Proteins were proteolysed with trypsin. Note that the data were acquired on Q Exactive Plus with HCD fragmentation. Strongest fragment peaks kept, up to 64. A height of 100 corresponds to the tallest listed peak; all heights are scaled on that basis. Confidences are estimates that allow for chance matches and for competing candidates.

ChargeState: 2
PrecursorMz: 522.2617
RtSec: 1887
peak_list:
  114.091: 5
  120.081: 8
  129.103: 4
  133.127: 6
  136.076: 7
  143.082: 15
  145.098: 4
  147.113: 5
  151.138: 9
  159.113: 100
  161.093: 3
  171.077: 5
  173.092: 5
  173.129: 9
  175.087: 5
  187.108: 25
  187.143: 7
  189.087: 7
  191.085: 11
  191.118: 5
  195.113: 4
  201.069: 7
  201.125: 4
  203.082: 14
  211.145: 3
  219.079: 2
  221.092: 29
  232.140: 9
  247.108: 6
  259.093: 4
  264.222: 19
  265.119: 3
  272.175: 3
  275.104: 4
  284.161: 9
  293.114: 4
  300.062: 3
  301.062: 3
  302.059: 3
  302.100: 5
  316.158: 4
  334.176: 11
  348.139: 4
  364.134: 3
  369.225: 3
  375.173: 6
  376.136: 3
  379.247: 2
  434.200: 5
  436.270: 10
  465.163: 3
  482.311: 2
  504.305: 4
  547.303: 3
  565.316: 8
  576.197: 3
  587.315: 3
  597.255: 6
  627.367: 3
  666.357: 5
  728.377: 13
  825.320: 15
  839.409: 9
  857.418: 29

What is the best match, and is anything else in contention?
SVEYEGDLK(+4)
Estimated confidence: 99%

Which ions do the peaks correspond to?
159.113 (a2), 857.418 (y7), 187.108 (b2), 264.222 (y2), 728.377 (y6), 436.270 (y4), 151.138 (y1), 839.409 (y7-H2O), 565.316 (y5), 136.076 (imm(Y)), 133.127 (y1-H2O), 302.100 (internal EGD), 293.114 (internal EY), 275.104 (internal EY-H2O), 265.119 (internal EY-CO), 547.303 (y5-H2O), 465.163 (internal YEGD), 379.247 (y3)